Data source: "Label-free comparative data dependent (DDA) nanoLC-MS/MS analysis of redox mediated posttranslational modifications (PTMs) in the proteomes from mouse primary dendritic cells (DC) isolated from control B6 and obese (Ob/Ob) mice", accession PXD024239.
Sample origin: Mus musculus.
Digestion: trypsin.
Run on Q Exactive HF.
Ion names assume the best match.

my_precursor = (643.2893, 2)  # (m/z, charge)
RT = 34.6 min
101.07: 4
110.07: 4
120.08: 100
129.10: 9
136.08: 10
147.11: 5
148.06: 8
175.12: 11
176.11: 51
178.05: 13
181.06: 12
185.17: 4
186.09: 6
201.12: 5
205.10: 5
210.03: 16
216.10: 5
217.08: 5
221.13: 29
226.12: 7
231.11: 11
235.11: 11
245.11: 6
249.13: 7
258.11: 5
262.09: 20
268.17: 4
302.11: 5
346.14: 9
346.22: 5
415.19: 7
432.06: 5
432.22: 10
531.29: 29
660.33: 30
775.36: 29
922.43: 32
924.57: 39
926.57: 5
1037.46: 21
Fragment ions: {"101.07": "Q immonium", "120.08": "F immonium", "148.06": "y(1)", "217.08": "int TD", "221.13": "a(2)", "231.11": "b(2)-H2O", "249.13": "b(2)", "258.11": "y(2)-H2O", "346.14": "b(3)-H2O", "415.19": "y(3)-NH3", "432.22": "y(3)", "531.29": "y(4)", "660.33": "y(5)", "775.36": "y(6)", "922.43": "y(7)", "1037.46": "y(8)"}
Proposed peptide: FTDFDEVRQE
Chance of being right: 99%
Other candidates: none close
Modifications: none
Formula: C56H80N14O21
Calculated mass: 1284.5622 Da
Explained intensity: 56%
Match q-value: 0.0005
Source protein: Dynamin-2 (Dnm2, P39054)
Position in protein: 91-100
Protein's organism: Mus musculus
Observed mass: 1284.564 Da